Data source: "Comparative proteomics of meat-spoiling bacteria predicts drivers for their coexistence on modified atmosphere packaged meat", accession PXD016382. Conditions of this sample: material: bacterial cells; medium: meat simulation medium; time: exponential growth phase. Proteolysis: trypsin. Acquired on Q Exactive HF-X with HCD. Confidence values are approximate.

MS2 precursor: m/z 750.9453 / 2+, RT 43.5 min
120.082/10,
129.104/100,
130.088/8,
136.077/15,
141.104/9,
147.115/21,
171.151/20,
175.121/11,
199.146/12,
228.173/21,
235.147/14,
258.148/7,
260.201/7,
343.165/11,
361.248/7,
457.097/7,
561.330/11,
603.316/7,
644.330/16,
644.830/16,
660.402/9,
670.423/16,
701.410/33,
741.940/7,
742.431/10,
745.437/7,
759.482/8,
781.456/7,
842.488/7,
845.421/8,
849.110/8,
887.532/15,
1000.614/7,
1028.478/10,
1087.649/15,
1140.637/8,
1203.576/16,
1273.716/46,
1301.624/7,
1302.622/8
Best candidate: VKGESIQVVAETIK, 99%
Mods: none | Calculated monoisotopic mass: 1499.8559 Da | Mass error: +13.4 ppm | Matched intensity: 56%
Marked peaks:
120.082/10 [?],
129.104/100 [y1-H2O+],
130.088/8 [y1-NH3+],
136.077/15 [?],
141.104/9 [?],
147.115/21 [y1+],
171.151/20 [?],
175.121/11 [?],
199.146/12 [?],
228.173/21 [b2+],
235.147/14 [?],
258.148/7 [?],
260.201/7 [y2+],
343.165/11 [?],
361.248/7 [y3+],
457.097/7 [?],
561.330/11 [y5+],
603.316/7 [?],
644.330/16 [?],
644.830/16 [?],
660.402/9 [y6+],
670.423/16 [?],
701.410/33 [y13++],
741.940/7 [precursor-H2O++],
742.431/10 [precursor-NH3++],
745.437/7 [?],
759.482/8 [?],
781.456/7 [?],
842.488/7 [?],
845.421/8 [?],
849.110/8 [?],
887.532/15 [y8+],
1000.614/7 [y9+],
1028.478/10 [?],
1087.649/15 [y10+],
1140.637/8 [b11+],
1203.576/16 [?],
1273.716/46 [y12+],
1301.624/7 [?],
1302.622/8 [?]